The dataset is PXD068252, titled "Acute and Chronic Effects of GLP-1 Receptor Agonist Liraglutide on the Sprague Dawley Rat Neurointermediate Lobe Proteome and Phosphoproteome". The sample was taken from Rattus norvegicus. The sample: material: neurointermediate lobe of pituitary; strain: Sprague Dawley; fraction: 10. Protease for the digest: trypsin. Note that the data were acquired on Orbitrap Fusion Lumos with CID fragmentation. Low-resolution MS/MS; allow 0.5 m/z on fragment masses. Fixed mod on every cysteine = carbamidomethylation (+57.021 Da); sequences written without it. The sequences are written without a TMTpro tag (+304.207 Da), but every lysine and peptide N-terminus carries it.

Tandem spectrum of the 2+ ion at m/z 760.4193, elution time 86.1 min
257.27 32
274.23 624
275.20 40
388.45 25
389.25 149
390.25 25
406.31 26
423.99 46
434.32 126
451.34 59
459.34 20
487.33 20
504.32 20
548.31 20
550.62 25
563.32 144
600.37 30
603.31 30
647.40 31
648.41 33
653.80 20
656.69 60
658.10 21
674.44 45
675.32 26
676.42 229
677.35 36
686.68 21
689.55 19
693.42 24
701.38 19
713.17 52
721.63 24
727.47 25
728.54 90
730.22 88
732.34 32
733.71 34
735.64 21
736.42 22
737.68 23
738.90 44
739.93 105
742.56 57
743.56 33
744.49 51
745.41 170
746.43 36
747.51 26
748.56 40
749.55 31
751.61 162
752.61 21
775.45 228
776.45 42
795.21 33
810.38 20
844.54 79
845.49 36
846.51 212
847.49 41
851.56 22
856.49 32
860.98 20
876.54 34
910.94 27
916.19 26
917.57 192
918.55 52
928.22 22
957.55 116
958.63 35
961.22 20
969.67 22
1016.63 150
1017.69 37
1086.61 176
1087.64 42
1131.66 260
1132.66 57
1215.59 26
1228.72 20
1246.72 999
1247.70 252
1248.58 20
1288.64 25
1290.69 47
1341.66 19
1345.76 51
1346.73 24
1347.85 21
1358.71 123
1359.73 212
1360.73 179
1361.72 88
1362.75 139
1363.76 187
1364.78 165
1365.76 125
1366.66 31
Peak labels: 257.27 y2-17; 274.23 y2; 389.25 y3; 390.25 y3 isotope; 406.31 a1; 434.32 b1; 487.33 y4-17; 504.32 y4; 563.32 b2; 603.31 y5; 648.41 a3; 674.44 y6; 676.42 b3; 677.35 b3 isotope; 727.47 y7-18; 745.41 y7; 746.43 y7 isotope; 751.61 p-18^2; 775.45 b4; 776.45 b4 isotope; 844.54 y8; 845.49 y8 isotope; 846.51 b5; 847.49 b5 isotope; 917.57 b6; 918.55 b6 isotope; 957.55 y9; 958.63 y9 isotope; 1016.63 b7; 1017.69 b7 isotope; 1086.61 y10; 1087.64 y10 isotope; 1131.66 b8; 1132.66 b8 isotope; 1228.72 b9-18; 1246.72 b9; 1247.70 b9 isotope; 1345.76 b10; 1346.73 b10 isotope
Interpretation: EELVAAVDDVR
ID confidence: almost certain
Formula: C59[13C]7H111N15[15N]2O23; Monoisotopic mass: 1518.8214 Da; Error: +1.7 ppm; Share of listed intensity explained: 63%; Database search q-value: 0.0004; Observed mass: 1518.824 Da; Residues whose order the peaks leave open: none